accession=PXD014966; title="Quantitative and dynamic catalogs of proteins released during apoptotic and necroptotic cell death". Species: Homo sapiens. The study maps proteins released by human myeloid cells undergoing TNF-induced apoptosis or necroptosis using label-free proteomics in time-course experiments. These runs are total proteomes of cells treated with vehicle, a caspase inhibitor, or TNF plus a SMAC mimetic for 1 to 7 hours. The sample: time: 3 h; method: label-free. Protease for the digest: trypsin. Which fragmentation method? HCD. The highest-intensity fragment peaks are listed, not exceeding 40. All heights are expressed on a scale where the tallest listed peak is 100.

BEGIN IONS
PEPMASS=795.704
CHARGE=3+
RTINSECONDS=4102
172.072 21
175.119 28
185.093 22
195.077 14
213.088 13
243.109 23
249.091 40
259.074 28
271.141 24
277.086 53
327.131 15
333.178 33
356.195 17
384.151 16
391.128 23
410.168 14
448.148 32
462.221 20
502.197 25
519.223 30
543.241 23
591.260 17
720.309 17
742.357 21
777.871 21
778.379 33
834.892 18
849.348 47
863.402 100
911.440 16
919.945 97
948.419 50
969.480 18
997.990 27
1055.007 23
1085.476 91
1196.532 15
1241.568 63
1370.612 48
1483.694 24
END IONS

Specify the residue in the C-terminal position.
K, that is, lysine.

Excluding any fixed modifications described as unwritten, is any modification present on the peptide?
Yes. Modification(s): oxidation on M1.

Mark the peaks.
172.072: internal NG, 213.088: b2-CH4SO, 243.109: internal GNA, 249.091: a2, 259.074: b2-H2O, 271.141: internal NGV, 277.086: b2, 327.131: b3-CH4SO, 333.178: y3, 356.195: internal LGNA, 384.151: b4-CH4SO, 391.128: b3, 448.148: b4, 462.221: y4, 543.241: y9²⁺, 591.260: y5, 720.309: y6, 742.357: y13²⁺, 777.871: y14²⁺, 778.379: y14²⁺ isotope, 834.892: y15²⁺, 849.348: y7, 863.402: y16²⁺, 911.440: y17-NH3²⁺, 919.945: y17²⁺, 948.419: y8, 969.480: y18²⁺, 997.990: y19²⁺, 1055.007: y20²⁺, 1085.476: y9, 1241.568: y11, 1370.612: y12, 1483.694: y13

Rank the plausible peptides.
1) M(+15.99)ENGVLGNALEGVHVEEEEGEK, probability 99%

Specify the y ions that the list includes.
y3, y4, y5, y6, y7, y8, y9, y11, y12, y13, y14, y15, y16, y17, y18, y19 and y20.